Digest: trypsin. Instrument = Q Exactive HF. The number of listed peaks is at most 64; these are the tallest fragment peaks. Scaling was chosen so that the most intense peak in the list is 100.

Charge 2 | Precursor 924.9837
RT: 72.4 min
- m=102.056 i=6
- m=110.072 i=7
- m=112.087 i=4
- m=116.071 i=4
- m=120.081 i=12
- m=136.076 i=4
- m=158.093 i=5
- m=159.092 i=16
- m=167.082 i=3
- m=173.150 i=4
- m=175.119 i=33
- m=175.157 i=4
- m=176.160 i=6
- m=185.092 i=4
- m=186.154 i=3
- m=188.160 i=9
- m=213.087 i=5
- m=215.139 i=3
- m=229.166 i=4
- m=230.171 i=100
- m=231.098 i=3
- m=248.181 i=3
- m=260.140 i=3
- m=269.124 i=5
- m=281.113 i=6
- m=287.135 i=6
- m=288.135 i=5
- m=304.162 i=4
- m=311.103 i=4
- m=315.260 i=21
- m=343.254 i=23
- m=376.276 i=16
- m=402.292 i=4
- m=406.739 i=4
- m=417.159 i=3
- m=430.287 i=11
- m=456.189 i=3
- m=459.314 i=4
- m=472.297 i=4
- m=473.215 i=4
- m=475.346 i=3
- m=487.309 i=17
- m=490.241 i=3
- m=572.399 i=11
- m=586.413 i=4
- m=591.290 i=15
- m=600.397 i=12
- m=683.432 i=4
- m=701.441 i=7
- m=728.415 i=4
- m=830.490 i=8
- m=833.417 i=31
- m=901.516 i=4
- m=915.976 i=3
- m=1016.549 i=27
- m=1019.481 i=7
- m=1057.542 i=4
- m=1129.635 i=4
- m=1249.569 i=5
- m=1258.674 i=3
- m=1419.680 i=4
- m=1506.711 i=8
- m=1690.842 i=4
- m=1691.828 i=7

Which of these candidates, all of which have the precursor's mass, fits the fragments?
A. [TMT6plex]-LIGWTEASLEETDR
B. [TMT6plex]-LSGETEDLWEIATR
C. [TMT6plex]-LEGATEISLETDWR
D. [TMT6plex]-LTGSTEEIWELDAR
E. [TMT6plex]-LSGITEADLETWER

[TMT6plex]-LSGITEADLETWER (E). Number of matched b and y ions: 3 for A, 6 for B, 4 for C, 3 for D and 19 for E.

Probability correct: 0.99
Interpreted peaks: y1 (175.119) | y2 (304.162) | y3 (490.241) | y4 (591.290) | y6 (833.417) | y8 (1019.481) | y10 (1249.569) | y12 (1419.680) | y13 (1506.711) | b1 (343.254) | b2 (430.287) | b3 (487.309) | b4 (600.397) | b5 (701.441) | b6 (830.490) | b7 (901.516) | b8 (1016.549) | b9 (1129.635) | b10 (1258.674) | y1-NH3 (158.093) | y2-NH3 (287.135) | y3-NH3 (473.215) | b5-H2O (683.432) | a1 (315.260) | a2 (402.292) | a3 (459.314) | a4 (572.399) | parent-H2O^2+ (915.976) | internal-TE-H2O (213.087) | internal-IT (215.139) | internal-TE (231.098) | internal-TW-CO (260.140) | internal-TW (288.135) | imm E (102.056) | imm R-NH3 (112.087) | imm W (159.092) | intact tag (230.171)